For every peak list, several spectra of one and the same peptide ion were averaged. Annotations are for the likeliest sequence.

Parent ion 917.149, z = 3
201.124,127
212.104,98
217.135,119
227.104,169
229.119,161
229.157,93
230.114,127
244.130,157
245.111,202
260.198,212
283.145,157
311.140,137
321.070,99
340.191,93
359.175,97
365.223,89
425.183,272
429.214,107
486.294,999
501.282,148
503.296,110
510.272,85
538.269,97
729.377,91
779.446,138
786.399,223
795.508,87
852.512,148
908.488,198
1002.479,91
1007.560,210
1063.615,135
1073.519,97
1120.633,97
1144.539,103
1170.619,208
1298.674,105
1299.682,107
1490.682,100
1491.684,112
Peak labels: 260.20 [y2 +LK]; 486.29 [y4 +PE]; 795.51 [y7 +PLV]; 852.51 [y8 +G]; 1120.63 [y11 +GPN]; 1007.56 [y19 2+]; 311.14 [b2 +YF]; 425.18 [b3 +N]; 538.27 [b4 +L]; 1063.62 [b9]; 283.15 [a2]; 510.27 [a4]; 212.10 [internal PN]; 227.10 [internal PE]; 340.19 [internal PEL]
Rank 1: YFNLPTILTTSF[Deamidated]ETGPNGPLVPELK - probable
PTMs: deamidation on F12
Chemical formula: C129H197N27O39
Intensity explained: 48%
Cleavages seen: 10 of 24
Protein's organism: Escherichia coli
Order not fixed by the main ion series: Y1-F2, P5-T6, I7-T9, T10-T14, G15-N17, P19-V21, P22-E23, L24-K25

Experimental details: In terms of species, the sample is from Escherichia coli. Note that fragmentation was by HCD.